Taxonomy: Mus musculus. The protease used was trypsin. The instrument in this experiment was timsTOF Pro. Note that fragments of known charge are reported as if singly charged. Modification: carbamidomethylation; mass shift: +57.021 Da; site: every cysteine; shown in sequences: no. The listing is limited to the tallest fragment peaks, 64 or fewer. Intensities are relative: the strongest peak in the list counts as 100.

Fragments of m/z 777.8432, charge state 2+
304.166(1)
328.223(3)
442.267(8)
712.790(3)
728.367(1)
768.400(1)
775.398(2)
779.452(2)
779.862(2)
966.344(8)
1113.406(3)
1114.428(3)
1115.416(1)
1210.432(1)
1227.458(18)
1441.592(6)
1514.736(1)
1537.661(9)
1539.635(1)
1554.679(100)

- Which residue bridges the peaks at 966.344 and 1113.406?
  Taking the difference yields 147.062, in agreement with phenylalanine (F), residue mass 147.068.

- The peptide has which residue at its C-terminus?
  The residue is arginine (R).

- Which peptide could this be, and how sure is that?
  IK(hib)NFGEDMDDER (probable, 90%)

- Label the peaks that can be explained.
  328.223 b2, 442.267 b3, 712.790 y11-NH3++, 775.398 b6, 966.344 y8, 1113.406 y9, 1210.432 y10-NH3, 1227.458 y10, 1441.592 y11, 1554.679 parent

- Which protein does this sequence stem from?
  Polyadenylate-binding protein 1 (Pabpc1, P29341), residues 195 to 206.

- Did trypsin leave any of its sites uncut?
  It has none.

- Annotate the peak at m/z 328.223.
  m/z 328.223 = b2; the first 2 residues (IK), charge 1+.

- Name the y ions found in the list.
  y8, y9, y10 and y11.